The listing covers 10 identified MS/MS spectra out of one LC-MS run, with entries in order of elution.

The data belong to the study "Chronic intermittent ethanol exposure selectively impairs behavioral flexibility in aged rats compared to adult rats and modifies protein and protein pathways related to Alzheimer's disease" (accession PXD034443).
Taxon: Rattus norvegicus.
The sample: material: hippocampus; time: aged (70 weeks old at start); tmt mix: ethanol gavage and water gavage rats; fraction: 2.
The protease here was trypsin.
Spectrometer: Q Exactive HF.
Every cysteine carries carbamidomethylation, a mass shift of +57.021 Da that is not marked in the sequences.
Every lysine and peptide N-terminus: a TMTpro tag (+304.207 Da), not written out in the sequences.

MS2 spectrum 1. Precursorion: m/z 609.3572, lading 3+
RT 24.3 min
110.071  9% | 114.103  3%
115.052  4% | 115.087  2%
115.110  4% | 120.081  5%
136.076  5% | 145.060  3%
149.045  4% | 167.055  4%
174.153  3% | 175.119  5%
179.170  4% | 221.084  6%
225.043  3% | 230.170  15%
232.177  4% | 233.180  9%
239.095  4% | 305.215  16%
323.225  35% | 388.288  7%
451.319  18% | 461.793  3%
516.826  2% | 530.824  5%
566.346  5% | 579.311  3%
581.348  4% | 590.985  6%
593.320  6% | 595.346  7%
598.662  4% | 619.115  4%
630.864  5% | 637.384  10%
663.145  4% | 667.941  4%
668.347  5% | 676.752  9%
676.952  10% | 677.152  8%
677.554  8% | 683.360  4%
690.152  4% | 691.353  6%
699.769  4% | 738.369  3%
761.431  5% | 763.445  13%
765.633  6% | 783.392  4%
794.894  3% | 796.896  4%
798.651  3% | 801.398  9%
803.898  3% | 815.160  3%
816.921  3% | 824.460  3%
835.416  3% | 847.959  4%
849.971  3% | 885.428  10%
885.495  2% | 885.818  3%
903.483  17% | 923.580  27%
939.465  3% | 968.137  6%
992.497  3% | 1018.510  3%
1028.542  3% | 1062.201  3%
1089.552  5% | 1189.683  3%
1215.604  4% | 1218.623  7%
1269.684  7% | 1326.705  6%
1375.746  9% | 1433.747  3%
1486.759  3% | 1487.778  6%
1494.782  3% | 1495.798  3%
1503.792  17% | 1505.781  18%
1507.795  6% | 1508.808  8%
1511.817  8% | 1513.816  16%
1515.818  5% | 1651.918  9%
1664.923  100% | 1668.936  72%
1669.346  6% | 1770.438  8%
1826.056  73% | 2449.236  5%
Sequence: KADHEADK
Confidence: fairly confident
Modifications: only the fixed ones; Monoisotopic mass: 1825.0515 Da; Source protein: Rho-associated protein kinase 2 (Rock2, Q62868); Observed mass: 1825.050 Da
Labelled peaks: imm(H) 110.071 | whole tag 305.215 | y1 451.319 | b4 2+ 530.824 | y2 566.346 | b5 2+ 595.346 | b6 2+ 630.864 | y3 637.384 | y5 903.483 | b3 923.580 | y6 1018.510 | y7 1089.552 | b5 1189.683 | b7 1375.746 | prec 1826.056

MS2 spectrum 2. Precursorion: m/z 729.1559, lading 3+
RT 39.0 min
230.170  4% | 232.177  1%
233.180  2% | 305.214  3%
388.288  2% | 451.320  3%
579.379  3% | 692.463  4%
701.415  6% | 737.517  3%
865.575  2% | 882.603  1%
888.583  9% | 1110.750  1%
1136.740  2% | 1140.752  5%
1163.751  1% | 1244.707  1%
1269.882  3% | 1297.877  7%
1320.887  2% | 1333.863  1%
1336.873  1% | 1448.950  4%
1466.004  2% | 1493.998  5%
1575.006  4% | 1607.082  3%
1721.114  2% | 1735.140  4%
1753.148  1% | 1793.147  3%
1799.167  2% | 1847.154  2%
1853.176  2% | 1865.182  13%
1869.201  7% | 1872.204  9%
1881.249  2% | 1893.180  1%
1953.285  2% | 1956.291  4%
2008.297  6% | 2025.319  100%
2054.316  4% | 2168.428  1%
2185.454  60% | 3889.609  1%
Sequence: KQKPVLQK
Confidence: confident
Modifications: only the fixed ones; Monoisotopic mass: 2184.4464 Da; Observed mass: 2184.446 Da
Labelled peaks: whole tag 305.214 | y1 451.320 | y2 579.379 | y3 692.463 | b1 737.517 | b2 865.575 | y5 888.583 | a3 1269.882 | b3 1297.877 | y6 1320.887 | y7 1448.950 | a5 1466.004 | b5 1493.998 | b6 1607.082 | b7 1735.140 | prec 2185.454

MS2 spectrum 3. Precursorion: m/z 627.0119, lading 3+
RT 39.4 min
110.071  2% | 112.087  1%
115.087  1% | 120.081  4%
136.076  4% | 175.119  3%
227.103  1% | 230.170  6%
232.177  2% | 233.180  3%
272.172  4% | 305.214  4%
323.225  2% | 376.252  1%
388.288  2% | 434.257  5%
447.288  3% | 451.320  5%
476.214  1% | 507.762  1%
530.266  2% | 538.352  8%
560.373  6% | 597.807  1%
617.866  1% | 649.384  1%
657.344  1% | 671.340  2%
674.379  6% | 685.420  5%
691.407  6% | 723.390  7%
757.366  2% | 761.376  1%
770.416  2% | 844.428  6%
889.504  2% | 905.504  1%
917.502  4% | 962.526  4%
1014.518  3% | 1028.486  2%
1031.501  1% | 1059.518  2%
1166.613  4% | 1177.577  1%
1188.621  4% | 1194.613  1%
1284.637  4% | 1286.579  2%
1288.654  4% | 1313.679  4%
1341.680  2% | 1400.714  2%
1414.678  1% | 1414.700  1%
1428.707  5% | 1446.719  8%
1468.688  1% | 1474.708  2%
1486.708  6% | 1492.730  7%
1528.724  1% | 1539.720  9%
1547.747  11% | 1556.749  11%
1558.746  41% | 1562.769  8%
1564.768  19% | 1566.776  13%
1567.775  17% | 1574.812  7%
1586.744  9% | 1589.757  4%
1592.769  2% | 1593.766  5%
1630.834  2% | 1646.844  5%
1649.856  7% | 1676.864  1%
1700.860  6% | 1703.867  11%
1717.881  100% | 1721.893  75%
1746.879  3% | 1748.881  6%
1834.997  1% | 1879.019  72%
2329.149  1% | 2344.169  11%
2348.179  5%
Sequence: ETRPEGGYFSK
Confidence: fairly confident
Modifications: only the fixed ones; Monoisotopic mass: 1878.0133 Da; Observed mass: 1878.014 Da
Labelled peaks: imm(R-NH3) 112.087 | imm(F) 120.081 | imm(Y) 136.076 | whole tag 305.214 | b1 434.257 | y1 451.320 | b7-NH3 2+ 507.762 | y2 538.352 | b8 2+ 597.807 | b9 2+ 671.340 | b3-NH3 674.379 | y3 685.420 | b3 691.407 | y10 2+ 723.390 | a5 889.504 | y5 905.504 | b5 917.502 | y6 962.526 | b7-NH3 1014.518 | a8 1166.613 | b8-NH3 1177.577 | y8 1188.621 | b8 1194.613 | a9 1313.679 | b9 1341.680 | a10 1400.714 | b10 1428.707 | prec 1879.019

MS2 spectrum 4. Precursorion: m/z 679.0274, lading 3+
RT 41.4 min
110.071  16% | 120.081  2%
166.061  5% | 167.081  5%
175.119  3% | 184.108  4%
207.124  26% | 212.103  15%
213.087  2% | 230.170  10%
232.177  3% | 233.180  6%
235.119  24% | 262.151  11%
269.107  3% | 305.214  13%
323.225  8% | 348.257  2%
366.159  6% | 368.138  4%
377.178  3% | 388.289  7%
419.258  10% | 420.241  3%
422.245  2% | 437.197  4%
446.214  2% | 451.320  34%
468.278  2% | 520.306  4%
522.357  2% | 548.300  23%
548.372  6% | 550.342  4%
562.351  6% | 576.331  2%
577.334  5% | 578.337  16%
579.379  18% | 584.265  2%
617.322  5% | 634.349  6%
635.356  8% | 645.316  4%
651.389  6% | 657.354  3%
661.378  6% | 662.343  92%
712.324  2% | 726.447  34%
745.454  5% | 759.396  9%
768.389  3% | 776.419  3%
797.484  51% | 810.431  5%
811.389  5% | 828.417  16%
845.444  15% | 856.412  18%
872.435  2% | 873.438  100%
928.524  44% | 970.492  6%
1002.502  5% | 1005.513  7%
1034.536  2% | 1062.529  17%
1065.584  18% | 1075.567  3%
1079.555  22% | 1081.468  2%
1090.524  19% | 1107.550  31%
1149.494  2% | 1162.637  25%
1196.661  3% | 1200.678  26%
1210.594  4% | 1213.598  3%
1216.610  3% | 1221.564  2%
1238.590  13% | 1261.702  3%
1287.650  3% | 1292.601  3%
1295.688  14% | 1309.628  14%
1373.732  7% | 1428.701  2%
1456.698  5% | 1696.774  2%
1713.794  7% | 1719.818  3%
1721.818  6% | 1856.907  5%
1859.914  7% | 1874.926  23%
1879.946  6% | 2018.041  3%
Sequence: NENPNPHMAFQK
Confidence: confident
Modifications: only the fixed ones; Monoisotopic mass: 2034.0602 Da; Source protein: SET binding factor 2 (Sbf2, A0A8I6A009); Observed mass: 2034.060 Da
Labelled peaks: imm(H) 110.071 | imm(F) 120.081 | NP-CO internal 184.108 | PH-CO internal 207.124 | NP internal 212.103 | PH internal 235.119 | HM internal 269.107 | whole tag 305.214 | PHM internal 366.159 | b1 419.258 | PHMA internal 437.197 | PNPH internal 446.214 | y1 451.320 | a2 520.306 | b2 548.300 | y2-NH3 562.351 | y2 579.379 | PHMAF internal 584.265 | a3 634.349 | b3-NH3 645.316 | b3 662.343 | PHMAFQ internal 712.324 | y3 726.447 | b4 759.396 | y4 797.484 | a5 845.444 | b5-NH3 856.412 | b5 873.438 | y5 928.524 | b6 970.492 | y6 1065.584 | a7 1079.555 | b7-NH3 1090.524 | b7 1107.550 | y7 1162.637 | a8 1210.594 | b8-NH3 1221.564 | b8 1238.590 | b9-NH3 1292.601 | b9 1309.628 | y9 1373.732 | a10 1428.701 | b10 1456.698

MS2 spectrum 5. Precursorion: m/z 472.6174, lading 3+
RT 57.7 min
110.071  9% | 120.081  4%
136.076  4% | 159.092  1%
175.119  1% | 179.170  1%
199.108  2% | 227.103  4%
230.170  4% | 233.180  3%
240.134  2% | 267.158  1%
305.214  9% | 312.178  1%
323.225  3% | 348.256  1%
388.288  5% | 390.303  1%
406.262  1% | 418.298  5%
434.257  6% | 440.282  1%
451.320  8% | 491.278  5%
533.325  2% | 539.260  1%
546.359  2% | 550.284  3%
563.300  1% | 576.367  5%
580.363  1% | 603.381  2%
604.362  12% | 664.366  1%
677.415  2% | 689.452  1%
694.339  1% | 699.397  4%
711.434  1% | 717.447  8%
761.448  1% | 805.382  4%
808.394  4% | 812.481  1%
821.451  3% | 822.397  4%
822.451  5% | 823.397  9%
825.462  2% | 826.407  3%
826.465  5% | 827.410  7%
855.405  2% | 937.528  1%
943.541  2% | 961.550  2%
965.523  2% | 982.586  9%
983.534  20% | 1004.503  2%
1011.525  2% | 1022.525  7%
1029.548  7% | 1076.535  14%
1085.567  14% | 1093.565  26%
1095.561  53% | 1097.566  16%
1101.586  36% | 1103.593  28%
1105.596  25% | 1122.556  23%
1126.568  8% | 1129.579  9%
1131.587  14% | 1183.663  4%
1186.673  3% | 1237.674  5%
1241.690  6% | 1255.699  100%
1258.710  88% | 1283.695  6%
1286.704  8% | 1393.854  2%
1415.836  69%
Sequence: LGETYPK
Confidence: fairly confident
Modifications: only the fixed ones; Monoisotopic mass: 1414.8317 Da; Source protein: Aminopeptidase B (Rnpep, O09175); Observed mass: 1414.830 Da
Labelled peaks: imm(Y) 136.076 | whole tag 305.214 | a1 390.303 | b1 418.298 | y1 451.320 | a3 576.367 | b3 604.362 | y3 711.434 | y4 812.481 | a6 937.528 | b6 965.523 | prec 1415.836

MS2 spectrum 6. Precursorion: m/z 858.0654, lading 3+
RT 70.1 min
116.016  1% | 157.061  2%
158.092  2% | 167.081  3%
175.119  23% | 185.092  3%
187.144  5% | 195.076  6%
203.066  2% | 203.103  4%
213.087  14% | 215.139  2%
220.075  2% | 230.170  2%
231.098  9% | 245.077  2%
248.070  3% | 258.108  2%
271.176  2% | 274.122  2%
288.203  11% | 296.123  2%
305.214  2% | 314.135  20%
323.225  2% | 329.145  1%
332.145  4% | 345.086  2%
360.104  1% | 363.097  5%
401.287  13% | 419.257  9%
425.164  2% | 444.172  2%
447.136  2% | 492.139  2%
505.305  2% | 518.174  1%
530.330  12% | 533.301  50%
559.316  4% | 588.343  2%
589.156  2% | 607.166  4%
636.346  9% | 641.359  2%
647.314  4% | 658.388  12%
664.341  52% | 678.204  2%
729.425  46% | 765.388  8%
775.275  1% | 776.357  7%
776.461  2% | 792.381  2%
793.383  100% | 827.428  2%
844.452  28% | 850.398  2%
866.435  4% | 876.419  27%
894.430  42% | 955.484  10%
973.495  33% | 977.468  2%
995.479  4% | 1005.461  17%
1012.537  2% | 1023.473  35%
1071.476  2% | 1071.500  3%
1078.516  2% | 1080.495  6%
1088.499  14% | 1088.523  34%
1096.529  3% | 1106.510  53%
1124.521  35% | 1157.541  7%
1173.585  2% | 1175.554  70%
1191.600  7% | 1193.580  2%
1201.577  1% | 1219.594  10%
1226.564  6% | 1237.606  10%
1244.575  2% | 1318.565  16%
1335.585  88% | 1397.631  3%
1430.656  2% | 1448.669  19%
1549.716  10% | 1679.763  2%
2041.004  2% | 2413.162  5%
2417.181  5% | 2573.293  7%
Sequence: NNMETETLCSDEDAQELLR
Confidence: confident
Modifications: only the fixed ones; Monoisotopic mass: 2571.1753 Da; Source protein: Rap guanine nucleotide exchange factor 2 (Rapgef2, F1M386); Observed mass: 2571.174 Da
Labelled peaks: y1-NH3 158.092 | y1 175.119 | TL-CO internal 187.144 | SD internal 203.066 | ET-CO internal 203.103 | ET-H2O internal 213.087 | TL internal 215.139 | CS-CO internal 220.075 | ET internal 231.098 | DE internal 245.077 | CS internal 248.070 | QE internal 258.108 | y2-NH3 271.176 | LC internal 274.122 | y2 288.203 | whole tag 305.214 | TET-H2O internal 314.135 | AQE internal 329.145 | TET internal 332.145 | CSD-H2O internal 345.086 | DED internal 360.104 | CSD internal 363.097 | y3 401.287 | b1 419.257 | EDAQ internal 444.172 | SDED internal 447.136 | CSDE internal 492.139 | a2 505.305 | y4 530.330 | b2 533.301 | a3 636.346 | y5-NH3 641.359 | b3-NH3 647.314 | y5 658.388 | b3 664.341 | y6 729.425 | a4 765.388 | b4-NH3 776.357 | b4 793.383 | y7-NH3 827.428 | y7 844.452 | a5 866.435 | b5-H2O 876.419 | b5 894.430 | y8-H2O 955.484 | y8 973.495 | a6 995.479 | b6-H2O 1005.461 | b6 1023.473 | y9-NH3 1071.500 | y9 1088.523 | a7 1096.529 | b7-H2O 1106.510 | b7 1124.521 | y10-H2O 1157.541 | y10 1175.554 | b8-H2O 1219.594 | b8 1237.606 | y11-NH3 1318.565 | y11 1335.585 | b9 1397.631 | y12-H2O 1430.656 | y12 1448.669 | y13 1549.716

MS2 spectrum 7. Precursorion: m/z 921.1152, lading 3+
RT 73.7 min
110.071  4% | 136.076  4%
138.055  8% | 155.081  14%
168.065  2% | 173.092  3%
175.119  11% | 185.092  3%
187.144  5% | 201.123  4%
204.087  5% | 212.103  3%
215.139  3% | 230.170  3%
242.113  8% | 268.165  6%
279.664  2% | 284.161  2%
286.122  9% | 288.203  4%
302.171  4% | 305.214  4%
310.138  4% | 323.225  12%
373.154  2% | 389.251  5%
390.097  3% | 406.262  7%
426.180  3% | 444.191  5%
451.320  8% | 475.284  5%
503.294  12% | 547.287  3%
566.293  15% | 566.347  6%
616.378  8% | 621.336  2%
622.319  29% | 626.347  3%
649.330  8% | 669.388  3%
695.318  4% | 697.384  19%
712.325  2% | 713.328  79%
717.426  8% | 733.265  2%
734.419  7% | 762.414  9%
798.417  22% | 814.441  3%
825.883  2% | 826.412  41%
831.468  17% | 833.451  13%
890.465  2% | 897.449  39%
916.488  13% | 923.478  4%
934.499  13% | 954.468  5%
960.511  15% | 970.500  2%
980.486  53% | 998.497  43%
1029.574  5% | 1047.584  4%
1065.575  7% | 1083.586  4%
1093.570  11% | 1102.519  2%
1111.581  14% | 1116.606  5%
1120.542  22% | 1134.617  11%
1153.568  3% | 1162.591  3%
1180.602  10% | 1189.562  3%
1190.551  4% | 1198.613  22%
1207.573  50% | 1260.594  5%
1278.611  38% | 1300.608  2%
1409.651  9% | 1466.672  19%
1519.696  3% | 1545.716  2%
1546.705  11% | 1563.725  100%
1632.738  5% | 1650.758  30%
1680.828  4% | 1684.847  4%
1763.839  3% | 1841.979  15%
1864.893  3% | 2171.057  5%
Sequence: TCM(ox)IATISPGMASCENTLNTLR
Confidence: confident
Modifications: oxidation on M3; Monoisotopic mass: 2760.3239 Da; Observed mass: 2760.324 Da
Labelled peaks: PG internal 155.081 | AT internal 173.092 | y1 175.119 | SP internal 185.092 | TI-CO internal 187.144 | IS internal 201.123 | TI internal 215.139 | SPG internal 242.113 | TIS-H2O internal 284.161 | PGM internal 286.122 | y2 288.203 | TIS internal 302.171 | whole tag 305.214 | SPGM internal 373.154 | y3 389.251 | b1 406.262 | PGMAS internal 444.191 | y4 503.294 | b2 566.293 | y5 616.378 | b3-CH4SO 649.330 | b3-H2O 695.318 | b3 713.328 | y6 717.426 | b4-CH4SO 762.414 | a4 798.417 | y7-NH3 814.441 | y15 2+ 825.883 | b4 826.412 | y7 831.468 | b5-CH4SO 833.451 | b5 897.449 | b6-CH4SO 934.499 | y8 960.511 | a6 970.500 | b6-H2O 980.486 | b6 998.497 | b7-CH4SO 1047.584 | a7 1083.586 | b7-H2O 1093.570 | b7 1111.581 | y9 1120.542 | b8-CH4SO 1134.617 | b8-H2O 1180.602 | y10-H2O 1189.562 | y10-NH3 1190.551 | b8 1198.613 | y10 1207.573 | y11-H2O 1260.594 | y11 1278.611 | y12 1409.651 | y13 1466.672 | y14-H2O 1545.716 | y14-NH3 1546.705 | y14 1563.725 | y15-H2O 1632.738 | y15 1650.758 | y16 1763.839 | y17 1864.893

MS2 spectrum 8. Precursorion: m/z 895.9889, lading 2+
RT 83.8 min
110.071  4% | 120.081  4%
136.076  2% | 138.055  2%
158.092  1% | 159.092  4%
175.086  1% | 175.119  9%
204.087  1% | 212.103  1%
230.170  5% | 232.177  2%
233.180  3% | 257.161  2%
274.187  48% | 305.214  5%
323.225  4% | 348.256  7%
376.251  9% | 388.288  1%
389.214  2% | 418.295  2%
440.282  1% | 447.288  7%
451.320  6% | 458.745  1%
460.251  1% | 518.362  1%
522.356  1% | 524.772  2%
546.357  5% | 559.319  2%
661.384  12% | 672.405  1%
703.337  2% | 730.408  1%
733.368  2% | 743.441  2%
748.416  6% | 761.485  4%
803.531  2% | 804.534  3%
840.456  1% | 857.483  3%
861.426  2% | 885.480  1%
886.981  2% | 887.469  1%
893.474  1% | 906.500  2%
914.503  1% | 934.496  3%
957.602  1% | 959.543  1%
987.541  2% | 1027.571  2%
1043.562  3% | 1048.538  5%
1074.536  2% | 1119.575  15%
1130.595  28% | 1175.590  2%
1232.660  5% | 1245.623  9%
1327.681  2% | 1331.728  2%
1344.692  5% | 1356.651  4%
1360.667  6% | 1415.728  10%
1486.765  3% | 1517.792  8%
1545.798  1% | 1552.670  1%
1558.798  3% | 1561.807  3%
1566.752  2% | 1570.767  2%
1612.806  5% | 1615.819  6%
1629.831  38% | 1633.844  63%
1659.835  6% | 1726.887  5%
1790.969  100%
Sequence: AAVDSWNAIVADVR
Confidence: confident
Modifications: only the fixed ones; Monoisotopic mass: 1789.9647 Da; Source protein: RING-type E3 ubiquitin transferase (Dzip3, D4A1V8); Observed mass: 1789.963 Da
Labelled peaks: y1-NH3 158.092 | imm(W) 159.092 | y1 175.119 | y2-NH3 257.161 | y2 274.187 | whole tag 305.214 | a1 348.256 | b1 376.251 | y3 389.214 | b2 447.288 | y4 460.251 | a3 518.362 | b3 546.357 | y5 559.319 | b4 661.384 | y6 672.405 | b5-H2O 730.408 | y7 743.441 | b5 748.416 | y8-NH3 840.456 | y8 857.483 | prec-H2O 2+ 886.981 | prec-NH3 2+ 887.469 | a6 906.500 | b6 934.496 | y9 1043.562 | b7 1048.538 | b8 1119.575 | y10 1130.595 | b9 1232.660 | y11 1245.623 | b10 1331.728 | y12 1344.692 | y13 1415.728 | b12 1517.792 | prec 1790.969

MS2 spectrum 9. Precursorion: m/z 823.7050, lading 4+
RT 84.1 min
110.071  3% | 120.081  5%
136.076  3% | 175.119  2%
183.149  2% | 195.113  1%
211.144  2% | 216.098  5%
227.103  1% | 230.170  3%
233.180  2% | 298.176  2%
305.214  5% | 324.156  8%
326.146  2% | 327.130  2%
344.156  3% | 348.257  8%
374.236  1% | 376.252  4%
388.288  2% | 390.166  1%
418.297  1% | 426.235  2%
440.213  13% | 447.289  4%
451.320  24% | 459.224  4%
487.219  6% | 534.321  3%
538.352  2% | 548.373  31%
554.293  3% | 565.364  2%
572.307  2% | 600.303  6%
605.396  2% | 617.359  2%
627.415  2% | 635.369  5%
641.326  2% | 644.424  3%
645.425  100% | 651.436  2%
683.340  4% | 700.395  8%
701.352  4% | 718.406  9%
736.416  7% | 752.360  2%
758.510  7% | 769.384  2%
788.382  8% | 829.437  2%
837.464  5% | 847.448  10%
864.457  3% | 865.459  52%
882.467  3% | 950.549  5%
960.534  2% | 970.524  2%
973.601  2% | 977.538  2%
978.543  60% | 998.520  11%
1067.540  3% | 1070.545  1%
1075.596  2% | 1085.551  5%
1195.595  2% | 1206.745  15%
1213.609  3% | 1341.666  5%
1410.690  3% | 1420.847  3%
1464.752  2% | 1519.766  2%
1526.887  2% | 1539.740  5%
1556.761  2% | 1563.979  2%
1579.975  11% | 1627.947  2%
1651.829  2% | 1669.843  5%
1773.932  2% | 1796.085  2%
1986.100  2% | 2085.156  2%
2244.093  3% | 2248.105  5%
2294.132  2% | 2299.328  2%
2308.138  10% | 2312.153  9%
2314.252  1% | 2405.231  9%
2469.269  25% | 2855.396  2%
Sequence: AASTTELPPEYLTSPLSQQSQLPPK
Confidence: confident
Modifications: only the fixed ones; Monoisotopic mass: 3290.7895 Da; Source protein: Hepatocyte growth factor-regulated tyrosine kinase substrate (Hgs, Q9JJ50); Observed mass: 3290.791 Da
Labelled peaks: imm(Y) 136.076 | LP-CO internal 183.149 | PP internal 195.113 | LP internal 211.144 | SQ internal 216.098 | PE internal 227.103 | SPL internal 298.176 | whole tag 305.214 | PPE internal 324.156 | SQQ-H2O internal 326.146 | SQQ internal 344.156 | a1 348.257 | b1 376.252 | PEY internal 390.166 | PLSQ internal 426.235 | b2 447.289 | y1 451.320 | PPEY internal 487.219 | b3 534.321 | y2 548.373 | PLSQQ internal 554.293 | PPEYL internal 600.303 | b4-H2O 617.359 | y3-H2O 627.415 | b4 635.369 | PLSQQS internal 641.326 | y3 645.425 | PPEYLT internal 701.352 | b5-H2O 718.406 | b5 736.416 | y4 758.510 | a6 837.464 | b6-H2O 847.448 | b6 865.459 | a7 950.549 | b7-H2O 960.534 | y6 973.601 | b7 978.543 | b8 1075.596 | b11 1464.752 | y11 1526.887 | y18 2314.252

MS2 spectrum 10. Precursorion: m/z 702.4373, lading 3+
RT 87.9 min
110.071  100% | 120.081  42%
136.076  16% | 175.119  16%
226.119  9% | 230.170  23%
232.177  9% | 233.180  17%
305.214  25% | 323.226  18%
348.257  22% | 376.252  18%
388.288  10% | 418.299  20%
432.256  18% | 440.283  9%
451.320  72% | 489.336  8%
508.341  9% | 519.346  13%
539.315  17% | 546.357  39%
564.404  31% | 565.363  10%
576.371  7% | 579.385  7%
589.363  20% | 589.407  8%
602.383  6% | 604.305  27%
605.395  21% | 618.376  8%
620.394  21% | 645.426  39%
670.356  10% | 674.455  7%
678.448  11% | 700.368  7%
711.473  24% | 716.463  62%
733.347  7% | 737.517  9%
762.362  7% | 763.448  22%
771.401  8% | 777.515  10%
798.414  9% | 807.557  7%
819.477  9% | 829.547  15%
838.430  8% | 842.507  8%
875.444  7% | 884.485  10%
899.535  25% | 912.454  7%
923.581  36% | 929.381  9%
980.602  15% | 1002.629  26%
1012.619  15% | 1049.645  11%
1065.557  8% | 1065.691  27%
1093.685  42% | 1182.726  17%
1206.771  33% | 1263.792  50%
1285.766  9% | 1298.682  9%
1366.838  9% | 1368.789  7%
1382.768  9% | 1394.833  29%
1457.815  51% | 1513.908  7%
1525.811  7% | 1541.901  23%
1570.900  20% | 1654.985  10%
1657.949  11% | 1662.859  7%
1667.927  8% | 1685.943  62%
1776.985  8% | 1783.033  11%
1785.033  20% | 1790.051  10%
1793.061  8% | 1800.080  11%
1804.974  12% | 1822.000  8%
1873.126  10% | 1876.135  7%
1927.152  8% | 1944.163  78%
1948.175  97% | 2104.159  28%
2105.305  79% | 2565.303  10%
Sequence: KADGLLGMFLK
Confidence: confident
Modifications: only the fixed ones; Monoisotopic mass: 2104.2900 Da; Source protein: ER membrane protein complex subunit 1 (Emc1, D4A994); Observed mass: 2104.290 Da
Labelled peaks: imm(F) 120.081 | whole tag 305.214 | y1 451.320 | y2 564.404 | y3 711.473 | b1 737.517 | b10-NH3 2+ 819.477 | y4 842.507 | y5 899.535 | b3 923.581 | b4 980.602 | y6 1012.619 | a5 1065.691 | b5 1093.685 | y8 1182.726 | b6 1206.771 | b7 1263.792 | a8 1366.838 | y10 1368.789 | b8 1394.833 | a9 1513.908 | b9 1541.901 | b10 1654.985 | prec 2105.305